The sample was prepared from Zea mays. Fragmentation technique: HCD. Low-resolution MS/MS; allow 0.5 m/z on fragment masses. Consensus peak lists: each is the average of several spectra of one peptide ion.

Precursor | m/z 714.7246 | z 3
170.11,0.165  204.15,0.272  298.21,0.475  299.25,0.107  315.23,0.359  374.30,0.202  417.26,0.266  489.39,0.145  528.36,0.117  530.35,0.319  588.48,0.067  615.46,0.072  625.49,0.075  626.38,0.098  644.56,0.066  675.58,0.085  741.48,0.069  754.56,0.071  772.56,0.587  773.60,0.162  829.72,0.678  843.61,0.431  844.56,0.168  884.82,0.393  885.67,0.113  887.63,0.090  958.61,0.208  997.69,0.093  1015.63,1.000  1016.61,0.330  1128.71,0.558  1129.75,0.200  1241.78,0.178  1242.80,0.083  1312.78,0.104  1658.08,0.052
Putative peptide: GLWQPFTALLGDAPSVDVKK
Confidence in the match: near certain
Modified residues: none; Explained intensity: 69%
Fragment matches: y10 at 1015.63, y16 2+ at 829.72, y7 at 772.56, y11 at 1128.71, y8 at 843.61, b17 2+ or y17-H2O 2+ at 884.82, y10 M+1 at 1016.61, y9 at 958.61, y3 at 374.30, y11 M+1 at 1129.75, y12 at 1241.78, y8 M+1 at 844.56, y7 M+1 at 773.60, y4 at 489.39, y13 at 1312.78, b9-NH3 or y10-H2O at 997.69, y6 at 675.58, y12 M+1 at 1242.80, y7-H2O at 754.56, y5 at 588.48, y16 at 1658.08